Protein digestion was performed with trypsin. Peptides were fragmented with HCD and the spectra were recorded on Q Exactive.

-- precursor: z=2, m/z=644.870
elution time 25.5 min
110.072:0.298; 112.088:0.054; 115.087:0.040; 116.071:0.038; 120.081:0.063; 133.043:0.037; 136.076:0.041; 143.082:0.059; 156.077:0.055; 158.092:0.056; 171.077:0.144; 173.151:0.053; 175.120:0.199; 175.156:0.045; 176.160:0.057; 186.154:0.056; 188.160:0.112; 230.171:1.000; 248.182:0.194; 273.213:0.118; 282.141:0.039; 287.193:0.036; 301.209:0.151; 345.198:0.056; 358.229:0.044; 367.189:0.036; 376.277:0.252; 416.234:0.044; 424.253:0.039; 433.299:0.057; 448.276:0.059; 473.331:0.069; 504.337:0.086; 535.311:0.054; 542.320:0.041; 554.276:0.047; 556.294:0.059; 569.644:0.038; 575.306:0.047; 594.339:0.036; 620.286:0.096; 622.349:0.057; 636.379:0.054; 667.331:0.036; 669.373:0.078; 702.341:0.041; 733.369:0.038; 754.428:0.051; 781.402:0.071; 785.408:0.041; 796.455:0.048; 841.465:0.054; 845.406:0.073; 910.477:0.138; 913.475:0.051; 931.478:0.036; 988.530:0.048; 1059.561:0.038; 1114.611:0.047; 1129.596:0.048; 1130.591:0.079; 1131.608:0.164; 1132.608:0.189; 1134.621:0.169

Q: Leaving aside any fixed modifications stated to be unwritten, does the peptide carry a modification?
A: Yes (a TMT 6/10/11-plex tag on the N-terminus and a TMT 6/10/11-plex tag on K7).

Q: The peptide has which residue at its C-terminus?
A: Lysine [K].

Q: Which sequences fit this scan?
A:
1. [TMT6plex]-AFSSYQK[TMT6plex] - near certain, 99%

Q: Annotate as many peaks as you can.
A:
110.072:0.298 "?"; 112.088:0.054 "?"; 115.087:0.040 "?"; 116.071:0.038 "?"; 120.081:0.063 "Imm-F"; 133.043:0.037 "?"; 136.076:0.041 "Imm-Y"; 143.082:0.059 "?"; 156.077:0.055 "?"; 158.092:0.056 "?"; 171.077:0.144 "?"; 173.151:0.053 "?"; 175.120:0.199 "?"; 175.156:0.045 "?"; 176.160:0.057 "?"; 186.154:0.056 "?"; 188.160:0.112 "?"; 230.171:1.000 "cleaved tag"; 248.182:0.194 "?"; 273.213:0.118 "a(1)"; 282.141:0.039 "?"; 287.193:0.036 "?"; 301.209:0.151 "b(1)"; 345.198:0.056 "?"; 358.229:0.044 "?"; 367.189:0.036 "?"; 376.277:0.252 "y(1)"; 416.234:0.044 "?"; 424.253:0.039 "?"; 433.299:0.057 "?"; 448.276:0.059 "b(2)"; 473.331:0.069 "?"; 504.337:0.086 "y(2)"; 535.311:0.054 "b(3)"; 542.320:0.041 "?"; 554.276:0.047 "?"; 556.294:0.059 "?"; 569.644:0.038 "?"; 575.306:0.047 "?"; 594.339:0.036 "?"; 620.286:0.096 "?"; 622.349:0.057 "b(4)"; 636.379:0.054 "?"; 667.331:0.036 "?"; 669.373:0.078 "?"; 702.341:0.041 "?"; 733.369:0.038 "?"; 754.428:0.051 "y(4)"; 781.402:0.071 "?"; 785.408:0.041 "b(5)"; 796.455:0.048 "?"; 841.465:0.054 "y(5)"; 845.406:0.073 "?"; 910.477:0.138 "?"; 913.475:0.051 "b(6)"; 931.478:0.036 "?"; 988.530:0.048 "y(6)"; 1059.561:0.038 "?"; 1114.611:0.047 "?"; 1129.596:0.048 "?"; 1130.591:0.079 "?"; 1131.608:0.164 "?"; 1132.608:0.189 "?"; 1134.621:0.169 "?"

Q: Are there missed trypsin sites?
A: None were missed.